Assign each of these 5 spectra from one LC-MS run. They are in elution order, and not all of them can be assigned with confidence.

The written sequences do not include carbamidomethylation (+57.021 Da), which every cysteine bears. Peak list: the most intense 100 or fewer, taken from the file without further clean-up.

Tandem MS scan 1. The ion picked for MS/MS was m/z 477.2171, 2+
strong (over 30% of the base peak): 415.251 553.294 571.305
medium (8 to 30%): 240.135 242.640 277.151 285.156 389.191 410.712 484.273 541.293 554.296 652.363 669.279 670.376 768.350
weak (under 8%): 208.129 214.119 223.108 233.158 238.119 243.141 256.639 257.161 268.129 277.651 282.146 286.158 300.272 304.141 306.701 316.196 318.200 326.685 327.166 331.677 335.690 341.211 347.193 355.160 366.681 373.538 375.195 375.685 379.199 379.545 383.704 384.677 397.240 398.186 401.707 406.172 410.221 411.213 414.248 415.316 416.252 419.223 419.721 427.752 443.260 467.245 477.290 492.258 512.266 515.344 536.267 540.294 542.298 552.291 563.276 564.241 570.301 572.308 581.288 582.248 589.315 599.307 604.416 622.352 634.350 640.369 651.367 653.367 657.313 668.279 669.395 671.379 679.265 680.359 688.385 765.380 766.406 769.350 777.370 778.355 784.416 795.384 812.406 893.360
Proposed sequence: ANVSS[+79.9663]PHR[+6.0201]
Est. probability: 0.99
Chemical formula: C29[13C]6H59N14O15P | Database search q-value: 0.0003 | Species: Homo sapiens | Observed mass: 952.420 Da | Stretches of unproven order: A1-N2, H7-R8
Marked peaks:
  242.64 y4-H3PO4++
  243.14 y4-H3PO4++ M+1
  257.16 a3
  268.13 b3-NH3
  285.16 b3
  286.16 b3 M+1
  318.20 y2
  335.69 y6-H3PO4++
  355.16 b4-NH3
  384.68 y6++
  397.24 y3-H2O
  415.25 y3
  416.25 y3 M+1
  484.27 y4-H3PO4
  564.24 y4-H2O
  571.31 y5-H3PO4
  572.31 y5-H3PO4 M+1
  582.25 y4
  669.28 y5
  670.38 y6-H3PO4
  671.38 y6-H3PO4 M+1
  768.35 y6
  769.35 y6 M+1
  784.42 y7-H3PO4

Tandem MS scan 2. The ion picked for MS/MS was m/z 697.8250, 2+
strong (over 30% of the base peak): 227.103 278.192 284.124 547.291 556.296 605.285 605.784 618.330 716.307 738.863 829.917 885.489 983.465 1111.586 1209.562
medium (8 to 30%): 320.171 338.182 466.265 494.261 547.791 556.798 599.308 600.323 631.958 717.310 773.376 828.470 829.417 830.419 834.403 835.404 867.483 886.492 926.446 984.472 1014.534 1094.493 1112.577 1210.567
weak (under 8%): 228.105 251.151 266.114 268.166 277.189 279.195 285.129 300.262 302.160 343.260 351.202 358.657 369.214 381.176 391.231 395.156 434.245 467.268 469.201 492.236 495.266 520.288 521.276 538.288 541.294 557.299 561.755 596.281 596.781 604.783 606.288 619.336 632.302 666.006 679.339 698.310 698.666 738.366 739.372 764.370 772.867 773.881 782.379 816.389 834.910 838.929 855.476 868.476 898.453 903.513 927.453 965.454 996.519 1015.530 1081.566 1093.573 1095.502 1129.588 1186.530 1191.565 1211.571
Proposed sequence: GQPEGPLPSSS[+79.9663]PR[+6.0201]
Est. probability: 0.95
Alternative assignments: GQPEGPLPSS[+79.9663]SPR[+6.0201], 0.05
Chemical formula: C49[13C]6H90N17O23P | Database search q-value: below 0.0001 | Species: Homo sapiens | Observed mass: 1393.635 Da | Stretches of unproven order: G1-Q2, P3-E4, P6-L7, P8-S11, P12-R13
Marked peaks for the first candidate:
  227.10 internal PE
  228.11 internal PE M+1
  266.11 b3-NH3
  268.17 internal GPL
  278.19 y2
  279.20 y2 M+1
  284.12 internal PEG
  285.13 internal PEG M+1
  358.66 y6++
  381.18 internal PEGP
  395.16 b4-NH3
  434.25 y4-H3PO4
  469.20 b5
  492.24 y9++
  494.26 internal PEGPL
  495.27 internal PEGPL M+1
  521.28 y5-H3PO4
  556.30 y11-H3PO4++
  556.80 y11-H3PO4++ M+1
  557.30 y11-H3PO4++ M+2
  596.28 y11-H2O++
  596.78 y11-H2O++ M+1
  605.29 y11++
  605.78 y11++ M+1
  606.29 y11++ M+2
  618.33 y6-H3PO4
  619.34 y6-H3PO4 M+1
  679.34 b7
  716.31 y6
  717.31 y6 M+1
  828.47 y8-H3PO4
  885.49 y9-H3PO4
  886.49 y9-H3PO4 M+1
  926.45 y8
  927.45 y8 M+1
  965.45 y9-H2O
  983.47 y9
  984.47 y9 M+1
  1014.53 y10-H3PO4
  1015.53 y10-H3PO4 M+1
  1094.49 y10-H2O
  1095.50 y10-H2O M+1
  1111.59 y11-H3PO4
  1209.56 y11
  1210.57 y11 M+1
  1211.57 y11 M+2

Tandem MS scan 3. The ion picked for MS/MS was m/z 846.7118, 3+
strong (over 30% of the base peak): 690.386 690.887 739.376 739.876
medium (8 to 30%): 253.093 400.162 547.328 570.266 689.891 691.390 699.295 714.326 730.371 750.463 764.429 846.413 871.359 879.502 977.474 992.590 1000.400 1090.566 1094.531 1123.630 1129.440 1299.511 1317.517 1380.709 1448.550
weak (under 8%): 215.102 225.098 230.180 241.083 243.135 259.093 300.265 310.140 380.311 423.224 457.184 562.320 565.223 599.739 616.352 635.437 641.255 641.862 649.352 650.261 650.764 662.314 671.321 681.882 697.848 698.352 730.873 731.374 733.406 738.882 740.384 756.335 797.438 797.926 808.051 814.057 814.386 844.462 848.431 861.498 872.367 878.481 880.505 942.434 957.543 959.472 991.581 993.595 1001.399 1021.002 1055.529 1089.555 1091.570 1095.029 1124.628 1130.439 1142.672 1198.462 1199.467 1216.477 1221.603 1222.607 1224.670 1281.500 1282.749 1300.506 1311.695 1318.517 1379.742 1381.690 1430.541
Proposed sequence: DHFGLEGDEESTMLEDSVS[+79.9663]PK[+4.0251]K[+4.0251]
Est. probability: 0.80
Alternative assignments: DHFGLEGDEESTMLEDS[+79.9663]VSPK[+4.0251]K[+4.0251], 0.20
Species: Homo sapiens | Observed mass: 2537.114 Da
Marked peaks for the first candidate:
  225.10 a2
  230.18 internal PK[+4.0251]
  241.08 internal EE-H2O
  243.14 internal LE
  253.09 b2
  259.09 internal EE
  380.31 y3
  400.16 b3
  457.18 b4
  562.32 y10-H3PO4++
  565.22 b10++
  570.27 b5
  599.74 b11-H2O++
  635.44 y6-H3PO4
  650.26 b12-H2O++
  650.76 b12-H2O++ M+1
  733.41 y6
  750.46 y7-H3PO4
  756.34 b7
  814.06 prec-H3PO4+++
  814.39 prec-H3PO4+++ M+1
  848.43 y7
  871.36 b8
  872.37 b8 M+1
  879.50 y8-H3PO4
  880.51 y8-H3PO4 M+1
  959.47 y8-H2O
  977.47 y8
  992.59 y9-H3PO4
  993.60 y9-H3PO4 M+1
  1000.40 b9
  1001.40 b9 M+1
  1021.00 y19-H3PO4++
  1090.57 y9
  1091.57 y9 M+1
  1094.53 y20-H3PO4++
  1095.03 y20-H3PO4++ M+1
  1123.63 y10-H3PO4
  1124.63 y10-H3PO4 M+1
  1129.44 b10
  1130.44 b10 M+1
  1198.46 b11-H2O
  1199.47 b11-H2O M+1
  1216.48 b11
  1221.60 y10
  1222.61 y10 M+1
  1224.67 y11-H3PO4
  1299.51 b12-H2O
  1300.51 b12-H2O M+1
  1311.70 y12-H3PO4
  1317.52 b12
  1318.52 b12 M+1
  1430.54 b13-H2O
  1448.55 b13

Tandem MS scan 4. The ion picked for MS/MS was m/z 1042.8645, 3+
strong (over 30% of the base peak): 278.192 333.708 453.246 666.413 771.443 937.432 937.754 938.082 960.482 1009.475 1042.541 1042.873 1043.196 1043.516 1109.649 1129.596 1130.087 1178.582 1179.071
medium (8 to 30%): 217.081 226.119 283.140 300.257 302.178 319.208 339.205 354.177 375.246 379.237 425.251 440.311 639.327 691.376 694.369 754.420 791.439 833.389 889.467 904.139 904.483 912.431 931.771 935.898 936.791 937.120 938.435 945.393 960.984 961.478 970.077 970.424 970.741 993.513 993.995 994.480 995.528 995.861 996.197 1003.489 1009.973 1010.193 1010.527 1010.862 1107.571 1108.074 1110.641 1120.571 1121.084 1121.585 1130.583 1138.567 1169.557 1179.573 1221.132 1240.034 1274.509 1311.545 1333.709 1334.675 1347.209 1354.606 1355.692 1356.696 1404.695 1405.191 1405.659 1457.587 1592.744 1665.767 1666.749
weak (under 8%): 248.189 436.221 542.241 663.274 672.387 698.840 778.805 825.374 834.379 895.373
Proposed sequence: K[+4.0251]WPQGAVPQLPPSAPATSEMTTT[+79.9663]PER[+6.0201]PR[+6.0201]
Est. probability: 0.50
Alternative assignments: K[+4.0251]WPQGAVPQLPPSAPATS[+79.9663]EMTTTPER[+6.0201]PR[+6.0201], 0.15; K[+4.0251]WPQGAVPQLPPSAPATSEMT[+79.9663]TTPER[+6.0201]PR[+6.0201], 0.05; K[+4.0251]WPQGAVPQLPPSAPAT[+79.9663]SEMTTTPER[+6.0201]PR[+6.0201], 0.05
Observed mass: 3125.572 Da
Marked peaks for the first candidate:
  217.08 internal SE
  226.12 internal PQ
  278.19 y2
  283.14 internal PQG
  302.18 b2-NH3
  319.21 b2
  333.71 y5++
  339.21 internal PQL
  354.18 internal PQGA
  440.31 y3
  453.25 internal PQGAV
  666.41 y5
  672.39 b6
  754.42 b7-NH3
  771.44 b7
  833.39 y14++
  912.43 y16++
  960.48 y18-H3PO4++
  960.98 y18-H3PO4++ M+1
  961.48 y18-H3PO4++ M+2
  1009.48 y18++
  1009.97 y18++ M+1
  1010.19 prec-H3PO4+++
  1010.53 prec-H3PO4+++ M+1
  1010.86 prec-H3PO4+++ M+2
  1109.65 b10
  1129.60 y21-H3PO4++
  1169.56 y21-H2O++
  1178.58 y21++
  1355.69 y26-H3PO4++
  1404.70 y26++
  1405.19 y26++ M+1
  1665.77 y14

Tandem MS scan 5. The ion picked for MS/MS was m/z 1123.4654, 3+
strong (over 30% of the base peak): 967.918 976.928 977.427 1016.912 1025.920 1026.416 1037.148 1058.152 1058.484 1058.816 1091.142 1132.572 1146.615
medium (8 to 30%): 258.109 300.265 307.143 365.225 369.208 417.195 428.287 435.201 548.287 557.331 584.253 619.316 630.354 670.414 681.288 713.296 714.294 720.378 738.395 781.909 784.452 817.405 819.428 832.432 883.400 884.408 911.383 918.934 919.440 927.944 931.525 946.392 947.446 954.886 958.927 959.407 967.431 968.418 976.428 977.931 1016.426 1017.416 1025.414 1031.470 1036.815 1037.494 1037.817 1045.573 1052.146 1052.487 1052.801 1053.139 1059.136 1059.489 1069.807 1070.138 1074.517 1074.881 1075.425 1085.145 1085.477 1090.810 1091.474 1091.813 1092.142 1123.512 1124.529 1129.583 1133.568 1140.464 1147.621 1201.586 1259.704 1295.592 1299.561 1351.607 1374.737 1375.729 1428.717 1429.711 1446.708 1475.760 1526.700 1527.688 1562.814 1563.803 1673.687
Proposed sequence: M[+15.9949]ADHLEGLS[+79.9663]S[+79.9663]DDEETSTDITNFNLEK[+4.0251]DR[+6.0201]
Est. probability: 0.98
Chemical formula: C124[13C]6H202[2H]4N36O62P2S | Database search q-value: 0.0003 | Species: Homo sapiens | Observed mass: 3367.374 Da | Stretches of unproven order: M1-L5, G7-L8, S9-E14, K26-R28
Marked peaks:
  428.29 y3
  557.33 y4
  584.25 b5
  630.35 y10++
  670.41 y5
  713.30 b6
  714.29 b6 M+1
  738.40 y12++
  781.91 y13++
  784.45 y6
  832.43 y14++
  883.40 b8
  884.41 b8 M+1
  931.53 y7
  1045.57 y8
  1090.81 prec-H3PO4+++
  1091.14 prec-H3PO4+++ M+1
  1091.47 prec-H3PO4+++ M+2
  1091.81 prec-H3PO4+++ M+3
  1129.58 y9-NH3
  1146.62 y9
  1147.62 y9 M+1
  1259.70 y10
  1374.74 y11
  1375.73 y11 M+1
  1475.76 y12
  1562.81 y13

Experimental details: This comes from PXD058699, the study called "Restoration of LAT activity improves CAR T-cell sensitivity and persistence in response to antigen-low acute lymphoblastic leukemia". The biological material was derived from Homo sapiens. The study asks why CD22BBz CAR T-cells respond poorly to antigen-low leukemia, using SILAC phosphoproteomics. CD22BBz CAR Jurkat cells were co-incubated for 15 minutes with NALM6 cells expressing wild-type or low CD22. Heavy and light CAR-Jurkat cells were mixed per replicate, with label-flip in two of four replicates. Experimental condition: strain: Jurkat (CD22BBz CAR clone) co-incubated with NALM6; material: cells; time: 15 min co-incubation; extract: phosphopeptides (TiO2 and Fe-NTA enrichment); fraction: high pH fraction 5. The digesting enzyme was trypsin. Tandem mass spectra were obtained on Q Exactive HF-X by means of HCD fragmentation.